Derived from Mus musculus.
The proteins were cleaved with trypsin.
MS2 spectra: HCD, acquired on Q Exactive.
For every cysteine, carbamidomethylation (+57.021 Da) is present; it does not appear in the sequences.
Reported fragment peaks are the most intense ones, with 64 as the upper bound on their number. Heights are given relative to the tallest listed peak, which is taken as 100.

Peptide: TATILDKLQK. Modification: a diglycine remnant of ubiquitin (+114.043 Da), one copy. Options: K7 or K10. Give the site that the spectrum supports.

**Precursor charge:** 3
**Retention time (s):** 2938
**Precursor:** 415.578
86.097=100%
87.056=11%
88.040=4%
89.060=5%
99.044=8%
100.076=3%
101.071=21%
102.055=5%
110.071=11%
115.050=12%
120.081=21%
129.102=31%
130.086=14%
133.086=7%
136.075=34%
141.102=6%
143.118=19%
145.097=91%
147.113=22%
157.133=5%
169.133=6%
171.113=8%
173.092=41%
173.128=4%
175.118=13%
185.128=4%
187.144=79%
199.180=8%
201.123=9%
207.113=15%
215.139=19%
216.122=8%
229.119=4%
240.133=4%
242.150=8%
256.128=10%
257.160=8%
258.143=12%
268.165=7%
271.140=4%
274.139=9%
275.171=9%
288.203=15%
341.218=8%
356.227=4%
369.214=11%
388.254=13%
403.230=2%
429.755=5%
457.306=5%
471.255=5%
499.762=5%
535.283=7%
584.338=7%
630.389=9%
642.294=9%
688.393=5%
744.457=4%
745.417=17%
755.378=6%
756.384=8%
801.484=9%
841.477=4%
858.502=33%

Agreement with y1 at 147.113, y2 at 275.171 and y3 at 388.254 is found for K7 but not for K10. site: K7 | peptide: TATILDK[GG]LQK.

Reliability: confident, 99%
Explained peaks: immonium L/I = 86.097, immonium D = 88.040, immonium Q = 101.071, y1-H2O = 129.102, y1-NH3 = 130.086, a2 = 145.097, y1 = 147.113, b2 = 173.092, internal TI-CO = 187.144, internal LD-CO = 201.123, internal TI = 215.139, internal LD = 229.119, internal LQ = 242.150, b3-H2O = 256.128, y2-H2O = 257.160, y2-NH3 = 258.143, b3 = 274.139, y2 = 275.171, internal K[GG]L = 356.227, b4-H2O = 369.214, y3 = 388.254, y6 2+ = 429.755, internal LDK[GG] = 471.255, internal ILDK[GG] = 584.338, y4 = 630.389, y5 = 745.417, y6-NH3 = 841.477, y6 = 858.502